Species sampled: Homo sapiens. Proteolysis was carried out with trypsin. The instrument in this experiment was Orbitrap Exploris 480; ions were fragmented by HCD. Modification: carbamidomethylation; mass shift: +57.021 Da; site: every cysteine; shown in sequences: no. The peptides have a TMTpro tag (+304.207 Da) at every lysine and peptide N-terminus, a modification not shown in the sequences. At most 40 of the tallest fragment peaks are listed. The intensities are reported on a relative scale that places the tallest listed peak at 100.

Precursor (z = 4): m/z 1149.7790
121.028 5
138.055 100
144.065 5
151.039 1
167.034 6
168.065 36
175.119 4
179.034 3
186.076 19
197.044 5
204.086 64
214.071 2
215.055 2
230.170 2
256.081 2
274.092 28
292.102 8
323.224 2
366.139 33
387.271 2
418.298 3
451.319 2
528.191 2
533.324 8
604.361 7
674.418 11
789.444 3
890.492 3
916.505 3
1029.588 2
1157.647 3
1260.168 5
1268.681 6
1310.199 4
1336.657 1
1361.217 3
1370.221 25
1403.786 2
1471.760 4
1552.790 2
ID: LDAPTNLQFVN[+2059.7349]ETDSTVLVR (very likely)
Calculated mass: 4595.0855 Da
Matched intensity: 90%
Bond coverage: 12 of 19
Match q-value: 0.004
Order not fixed by the main ion series: P4-N6, F9-V10, N11-E12, S15-V17, L18-V19
Explained peaks:
175.12,y1
387.27,y3
674.42,y6
789.44,y7
890.49,y8
418.30,b1
533.32,b2
604.36,b3
916.51,b6
1029.59,b7
1157.65,b8
1403.79,b10
138.06,HexNAc fragment
144.07,HexNAc fragment
168.07,HexNAc-2H2O
186.08,HexNAc-H2O
204.09,HexNAc
274.09,NeuAc-H2O
292.10,NeuAc
366.14,HexHexNAc
528.19,Hex2HexNAc
1268.68,Y0²⁺
1370.22,Y1²⁺
1471.76,Y2²⁺
1552.79,Y3²⁺